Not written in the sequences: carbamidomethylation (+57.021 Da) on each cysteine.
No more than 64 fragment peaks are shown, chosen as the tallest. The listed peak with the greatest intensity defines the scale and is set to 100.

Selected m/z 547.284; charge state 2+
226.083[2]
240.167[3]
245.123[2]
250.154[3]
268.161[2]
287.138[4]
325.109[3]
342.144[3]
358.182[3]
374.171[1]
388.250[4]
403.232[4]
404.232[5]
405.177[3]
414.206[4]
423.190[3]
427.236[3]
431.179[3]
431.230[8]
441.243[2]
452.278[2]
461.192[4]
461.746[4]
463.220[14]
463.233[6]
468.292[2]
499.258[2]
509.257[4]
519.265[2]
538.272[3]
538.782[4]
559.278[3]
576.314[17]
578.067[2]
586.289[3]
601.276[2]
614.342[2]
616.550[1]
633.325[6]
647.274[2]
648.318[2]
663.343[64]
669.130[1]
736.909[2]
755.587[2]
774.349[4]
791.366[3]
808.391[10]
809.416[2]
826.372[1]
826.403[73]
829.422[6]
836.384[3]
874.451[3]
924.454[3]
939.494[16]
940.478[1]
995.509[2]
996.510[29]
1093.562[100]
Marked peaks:
463.220 y(4)
576.314 y(5)
663.343 y(6)
826.403 y(7)
939.494 y(8)
996.510 y(9)
268.161 b(3)
431.230 b(4)
245.123 y(2)-NH3
358.182 y(3)-H2O
559.278 y(5)-NH3
808.391 y(7)-H2O
250.154 b(3)-H2O
240.167 a(3)
403.232 a(4)
538.272 prec-H2O++
538.782 prec-NH3++
1093.562 prec
Assignment: PGIYSLSNSR
Confidence in the match: 99%
Molecular formula: C47H76N14O16; Calculated mass: 1092.5564 Da; Explained intensity: 75%; Bonds covered: 6 of 9; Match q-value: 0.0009; Protein match: SusC-like TonB-dependent receptor (Fjoh_0403, A5FMY7); Position in protein: 609-618; Organism: Flavobacterium johnsoniae; Observed mass: 1092.553 Da

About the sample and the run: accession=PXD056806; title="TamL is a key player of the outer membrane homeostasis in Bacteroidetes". Species sampled: Flavobacterium johnsoniae. The protein sample was treated with trypsin for digestion. These spectra were measured on timsTOF Pro.